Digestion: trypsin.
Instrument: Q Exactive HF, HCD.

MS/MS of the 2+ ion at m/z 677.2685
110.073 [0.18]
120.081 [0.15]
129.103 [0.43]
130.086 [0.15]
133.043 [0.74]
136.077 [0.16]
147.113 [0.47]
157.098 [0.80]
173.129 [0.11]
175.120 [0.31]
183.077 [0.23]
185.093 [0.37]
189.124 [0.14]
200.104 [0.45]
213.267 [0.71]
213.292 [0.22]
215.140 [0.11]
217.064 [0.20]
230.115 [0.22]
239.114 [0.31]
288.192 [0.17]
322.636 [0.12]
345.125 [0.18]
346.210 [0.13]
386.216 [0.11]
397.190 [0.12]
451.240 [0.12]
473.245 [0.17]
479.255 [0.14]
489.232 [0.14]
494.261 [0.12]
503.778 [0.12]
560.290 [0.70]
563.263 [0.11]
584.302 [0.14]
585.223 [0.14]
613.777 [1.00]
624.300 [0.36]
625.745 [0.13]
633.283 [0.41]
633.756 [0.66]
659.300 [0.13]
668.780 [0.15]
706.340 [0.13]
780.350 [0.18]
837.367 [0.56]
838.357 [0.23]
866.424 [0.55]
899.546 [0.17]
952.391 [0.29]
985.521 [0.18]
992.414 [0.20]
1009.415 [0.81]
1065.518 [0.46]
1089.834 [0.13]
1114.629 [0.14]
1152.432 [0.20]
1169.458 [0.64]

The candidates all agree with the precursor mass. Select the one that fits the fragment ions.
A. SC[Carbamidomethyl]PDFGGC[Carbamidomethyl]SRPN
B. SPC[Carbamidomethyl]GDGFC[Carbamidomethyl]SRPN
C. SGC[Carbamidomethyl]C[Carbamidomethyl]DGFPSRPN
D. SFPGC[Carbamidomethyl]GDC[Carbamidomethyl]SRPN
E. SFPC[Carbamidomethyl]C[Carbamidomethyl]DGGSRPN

It's B: SPC[Carbamidomethyl]GDGFC[Carbamidomethyl]SRPN.

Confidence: 99%
Fragment assignments: y2 at 230.12, y3 at 386.22, y4 at 473.25, y5 at 633.28, y6 at 780.35, y7 at 837.37, y8 at 952.39, y9 at 1009.42, y10 at 1169.46, y10(2+) at 585.22, y11(2+) at 633.76, b2 at 185.09, b3 at 345.13, y10-NH3 at 1152.43, a2 at 157.10, imm F at 120.08, imm C(cam) at 133.04